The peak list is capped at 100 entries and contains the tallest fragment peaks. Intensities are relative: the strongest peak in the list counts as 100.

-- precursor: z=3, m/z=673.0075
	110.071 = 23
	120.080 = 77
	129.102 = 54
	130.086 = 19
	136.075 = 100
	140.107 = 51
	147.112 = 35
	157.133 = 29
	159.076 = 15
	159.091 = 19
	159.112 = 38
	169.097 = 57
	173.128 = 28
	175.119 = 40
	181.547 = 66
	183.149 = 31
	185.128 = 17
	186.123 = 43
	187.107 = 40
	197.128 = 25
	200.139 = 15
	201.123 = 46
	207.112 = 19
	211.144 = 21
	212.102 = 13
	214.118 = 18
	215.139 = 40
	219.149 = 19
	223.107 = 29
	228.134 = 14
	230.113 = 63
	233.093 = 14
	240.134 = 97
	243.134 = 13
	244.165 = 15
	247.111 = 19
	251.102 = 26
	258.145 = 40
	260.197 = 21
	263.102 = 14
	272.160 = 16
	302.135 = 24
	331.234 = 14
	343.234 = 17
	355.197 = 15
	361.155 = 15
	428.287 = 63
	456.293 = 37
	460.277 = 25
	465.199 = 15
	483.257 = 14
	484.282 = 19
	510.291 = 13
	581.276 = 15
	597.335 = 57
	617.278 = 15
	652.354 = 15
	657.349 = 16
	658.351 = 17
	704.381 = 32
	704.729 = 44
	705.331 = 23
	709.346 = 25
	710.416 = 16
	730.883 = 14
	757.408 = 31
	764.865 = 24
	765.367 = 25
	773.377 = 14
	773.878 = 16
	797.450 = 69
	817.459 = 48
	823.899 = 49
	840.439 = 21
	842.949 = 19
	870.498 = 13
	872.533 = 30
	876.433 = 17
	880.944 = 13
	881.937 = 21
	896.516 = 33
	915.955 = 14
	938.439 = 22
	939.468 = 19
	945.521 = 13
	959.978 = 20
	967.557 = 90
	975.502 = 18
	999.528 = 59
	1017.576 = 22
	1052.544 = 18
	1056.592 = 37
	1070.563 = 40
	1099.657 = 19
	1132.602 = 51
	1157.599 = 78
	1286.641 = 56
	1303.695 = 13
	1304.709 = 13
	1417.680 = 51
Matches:
1. VSALTQMESACVSIHEALK: 99%
PTMs: none | Formula: C85H145N23O29S2 | Calculated mass: 2016.0020 Da | Bonds covered: 17 of 18 | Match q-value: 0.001
Marked peaks: 240.134 (b3-H2O), 1157.599 (y11), 797.450 (y7), 999.528 (y9), 169.097 (b2-H2O), 597.335 (y5), 1286.641 (y12), 129.102 (y1-H2O), 1417.680 (y13), 823.899 (y15²⁺), 258.145 (b3), 187.107 (b2), 1070.563 (y10), 159.112 (a2), 147.112 (y1), 896.516 (y8), 460.277 (y4), 709.346 (y13²⁺), 765.367 (y14-NH3²⁺ M+1), 764.865 (y14-NH3²⁺), 110.071 (H immonium), 260.197 (y2), 130.086 (y1-NH3), 710.416 (y6), 773.878 (y14²⁺ M+1), 272.160 (int SAL), 361.155 (int TQM), 331.234 (y3), 915.955 (y17²⁺), 773.377 (y14²⁺)

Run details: The study covers Escherichia coli and Homo sapiens. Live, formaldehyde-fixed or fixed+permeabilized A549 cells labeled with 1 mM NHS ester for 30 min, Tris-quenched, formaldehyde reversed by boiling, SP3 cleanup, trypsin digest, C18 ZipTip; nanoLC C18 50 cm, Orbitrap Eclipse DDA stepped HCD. Protein digestion was performed with trypsin. Setup: Orbitrap Eclipse, HCD.